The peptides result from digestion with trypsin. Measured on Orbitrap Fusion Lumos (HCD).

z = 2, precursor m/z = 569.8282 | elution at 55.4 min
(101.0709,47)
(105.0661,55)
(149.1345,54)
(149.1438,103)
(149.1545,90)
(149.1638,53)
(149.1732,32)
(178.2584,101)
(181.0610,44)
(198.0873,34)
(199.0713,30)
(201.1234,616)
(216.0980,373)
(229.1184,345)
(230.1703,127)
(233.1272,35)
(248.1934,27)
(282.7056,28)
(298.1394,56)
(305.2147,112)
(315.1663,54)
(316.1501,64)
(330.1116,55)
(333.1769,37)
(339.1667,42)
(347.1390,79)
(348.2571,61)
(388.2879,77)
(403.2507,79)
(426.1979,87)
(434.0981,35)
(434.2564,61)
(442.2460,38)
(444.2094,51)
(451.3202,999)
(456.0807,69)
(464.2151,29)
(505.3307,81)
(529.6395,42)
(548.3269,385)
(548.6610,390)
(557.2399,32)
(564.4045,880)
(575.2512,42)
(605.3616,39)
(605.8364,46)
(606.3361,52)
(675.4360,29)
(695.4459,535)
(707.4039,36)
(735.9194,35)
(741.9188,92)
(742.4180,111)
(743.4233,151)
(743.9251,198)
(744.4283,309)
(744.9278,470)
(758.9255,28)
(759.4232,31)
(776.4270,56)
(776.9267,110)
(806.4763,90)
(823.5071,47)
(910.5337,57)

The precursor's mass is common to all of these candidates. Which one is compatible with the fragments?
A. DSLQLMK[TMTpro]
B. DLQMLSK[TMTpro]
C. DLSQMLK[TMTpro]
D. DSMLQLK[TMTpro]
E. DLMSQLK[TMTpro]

C, i.e. DLSQMLK[TMTpro]. Matching the b and y ions to the spectrum gives 5 for A, 3 for B, 9 for C, 3 for D and 5 for E.

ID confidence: 95%
Fragment annotation:
m/z 451.32: y1
m/z 564.40: y2
m/z 201.12: a2
m/z 695.45: y3
m/z 216.10: int(SQ)
m/z 229.12: b2
m/z 305.21: cleaved tag
m/z 806.48: y4-NH3
m/z 426.20: b4-H2O
m/z 347.14: int(SQM)
m/z 316.15: b3
m/z 910.53: y5
m/z 298.14: b3-H2O
m/z 444.21: b4
m/z 823.51: y4
m/z 101.07: Imm-Q
m/z 575.25: b5
m/z 198.09: int(SQ-H2O)
m/z 557.24: b5-H2O